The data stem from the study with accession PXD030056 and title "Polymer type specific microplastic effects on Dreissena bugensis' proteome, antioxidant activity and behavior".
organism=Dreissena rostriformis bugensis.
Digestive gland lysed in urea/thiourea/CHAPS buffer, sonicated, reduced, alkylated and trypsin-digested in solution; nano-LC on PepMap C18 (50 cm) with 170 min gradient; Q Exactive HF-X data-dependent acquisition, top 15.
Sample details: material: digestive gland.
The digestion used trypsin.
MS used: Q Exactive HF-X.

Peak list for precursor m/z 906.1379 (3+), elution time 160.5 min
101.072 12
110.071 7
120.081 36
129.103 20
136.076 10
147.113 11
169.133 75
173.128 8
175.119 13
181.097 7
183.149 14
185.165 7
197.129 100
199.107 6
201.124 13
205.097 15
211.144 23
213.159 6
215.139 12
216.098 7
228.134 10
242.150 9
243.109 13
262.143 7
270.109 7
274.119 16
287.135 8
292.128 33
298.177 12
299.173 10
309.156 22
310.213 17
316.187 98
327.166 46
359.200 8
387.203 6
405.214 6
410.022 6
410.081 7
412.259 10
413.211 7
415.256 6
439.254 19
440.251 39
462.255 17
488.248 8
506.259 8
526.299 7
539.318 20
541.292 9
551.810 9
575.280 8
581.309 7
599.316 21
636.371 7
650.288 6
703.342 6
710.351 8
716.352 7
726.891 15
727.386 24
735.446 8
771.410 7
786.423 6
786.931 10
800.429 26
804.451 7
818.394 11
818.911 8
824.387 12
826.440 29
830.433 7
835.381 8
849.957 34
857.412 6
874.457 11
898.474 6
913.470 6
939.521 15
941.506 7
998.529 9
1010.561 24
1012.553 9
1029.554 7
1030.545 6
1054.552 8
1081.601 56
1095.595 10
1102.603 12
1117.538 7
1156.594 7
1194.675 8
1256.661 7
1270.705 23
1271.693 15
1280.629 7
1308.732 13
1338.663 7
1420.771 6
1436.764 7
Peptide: FGSLTSQNFQGLQNIAAIVQHSIDK
Chance of being right: 0.99
Could also be: none found
Modifications: none
Elemental formula: C120H190N34O38
Calculated monoisotopic mass: 2715.3980 Da
Precursor mass error: -2.3 ppm
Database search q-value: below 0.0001
Precursor neutral mass: 2715.392 Da
Peak annotations:
- y1 +K, 147.11
- y2 +D, 262.14
- y4 +SI, 462.26
- y5 +H, 599.32
- y6 +Q, 727.39
- y7 +V, 826.44
- y8 +I, 939.52
- y9 +A, 1010.56
- y10 +A, 1081.60
- y11 +I, 1194.68
- y12 +N, 1308.73
- y13 +Q, 1436.76
- y17++, 941.51
- y18++ +N, 998.53
- y21++ +TSQ, 1156.59
- y23++ +SL, 1256.66
- b2 +FG, 205.10
- b3 +S, 292.13
- b4 +L, 405.21
- b5 +T, 506.26
- b8 +SQN, 835.38
- b12, 1280.63
- y1-H2O, 129.10
- y5-H2O, 581.31
- y6-NH3, 710.35
- b3-H2O, 274.12
- b4-H2O, 387.20
- b5-H2O, 488.25
- b6-H2O, 575.28
- b7-H2O, 703.34
- int QGL, 299.17
- int GLQN, 413.21
- imm(Q), 101.07
- imm(H), 110.07
- imm(F), 120.08